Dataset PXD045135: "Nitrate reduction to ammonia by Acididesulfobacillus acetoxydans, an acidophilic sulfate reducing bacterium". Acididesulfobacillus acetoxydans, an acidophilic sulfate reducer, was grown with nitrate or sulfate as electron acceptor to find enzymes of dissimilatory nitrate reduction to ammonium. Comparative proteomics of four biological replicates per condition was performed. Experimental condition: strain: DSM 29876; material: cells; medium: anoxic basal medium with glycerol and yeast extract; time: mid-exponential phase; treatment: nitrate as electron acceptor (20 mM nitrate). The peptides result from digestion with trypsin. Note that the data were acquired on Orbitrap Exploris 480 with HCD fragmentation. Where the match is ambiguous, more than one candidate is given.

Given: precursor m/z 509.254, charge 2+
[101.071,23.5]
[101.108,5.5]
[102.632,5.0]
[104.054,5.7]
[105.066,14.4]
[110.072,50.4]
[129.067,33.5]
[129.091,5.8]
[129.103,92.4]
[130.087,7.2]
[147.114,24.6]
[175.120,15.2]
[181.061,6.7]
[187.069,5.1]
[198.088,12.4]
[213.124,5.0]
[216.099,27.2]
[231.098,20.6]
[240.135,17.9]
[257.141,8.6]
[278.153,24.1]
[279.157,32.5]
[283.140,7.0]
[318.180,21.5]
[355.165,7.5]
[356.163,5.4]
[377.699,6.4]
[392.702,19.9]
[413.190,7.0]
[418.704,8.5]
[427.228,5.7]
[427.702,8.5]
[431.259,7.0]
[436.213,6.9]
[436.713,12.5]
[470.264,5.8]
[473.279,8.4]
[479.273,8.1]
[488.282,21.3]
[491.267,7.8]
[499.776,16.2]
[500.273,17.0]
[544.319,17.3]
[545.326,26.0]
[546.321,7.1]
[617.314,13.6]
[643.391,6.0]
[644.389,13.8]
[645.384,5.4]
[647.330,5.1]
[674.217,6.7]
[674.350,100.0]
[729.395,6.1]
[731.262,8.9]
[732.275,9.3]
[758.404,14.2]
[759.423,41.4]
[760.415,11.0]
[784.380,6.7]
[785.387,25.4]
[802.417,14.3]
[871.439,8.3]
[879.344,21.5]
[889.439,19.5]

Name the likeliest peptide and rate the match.
GASQGEGLGNK (99%)

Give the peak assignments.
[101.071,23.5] a2
[101.108,5.5] imm(K)
[102.632,5.0] unassigned
[104.054,5.7] unassigned
[105.066,14.4] unassigned
[110.072,50.4] unassigned
[129.067,33.5] b2
[129.091,5.8] unassigned
[129.103,92.4] y1-H2O
[130.087,7.2] y1-NH3
[147.114,24.6] y1
[175.120,15.2] unassigned
[181.061,6.7] unassigned
[187.069,5.1] unassigned
[198.088,12.4] b3-H2O
[213.124,5.0] unassigned
[216.099,27.2] b3
[231.098,20.6] unassigned
[240.135,17.9] unassigned
[257.141,8.6] unassigned
[278.153,24.1] unassigned
[279.157,32.5] unassigned
[283.140,7.0] unassigned
[318.180,21.5] y3
[355.165,7.5] unassigned
[356.163,5.4] unassigned
[377.699,6.4] unassigned
[392.702,19.9] y8-H2O²⁺
[413.190,7.0] unassigned
[418.704,8.5] unassigned
[427.228,5.7] unassigned
[427.702,8.5] unassigned
[431.259,7.0] y4
[436.213,6.9] y9-H2O²⁺
[436.713,12.5] y9-NH3²⁺
[470.264,5.8] unassigned
[473.279,8.4] unassigned
[479.273,8.1] unassigned
[488.282,21.3] y5
[491.267,7.8] unassigned
[499.776,16.2] unassigned
[500.273,17.0] unassigned
[544.319,17.3] unassigned
[545.326,26.0] unassigned
[546.321,7.1] unassigned
[617.314,13.6] unassigned
[643.391,6.0] unassigned
[644.389,13.8] unassigned
[645.384,5.4] unassigned
[647.330,5.1] unassigned
[674.217,6.7] unassigned
[674.350,100.0] y7
[729.395,6.1] unassigned
[731.262,8.9] unassigned
[732.275,9.3] unassigned
[758.404,14.2] unassigned
[759.423,41.4] unassigned
[760.415,11.0] unassigned
[784.380,6.7] unassigned
[785.387,25.4] y8-NH3
[802.417,14.3] y8
[871.439,8.3] y9-H2O
[879.344,21.5] unassigned
[889.439,19.5] y9

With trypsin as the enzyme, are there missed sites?
Missed cleavages: none.

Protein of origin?
Ribosome-binding ATPase YchF (ychF, A0A8S0WVQ8), residues 79 to 89.

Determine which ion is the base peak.
At m/z 674.350: y7, corresponding to the last 7 residues (GEGLGNK), charge 1+.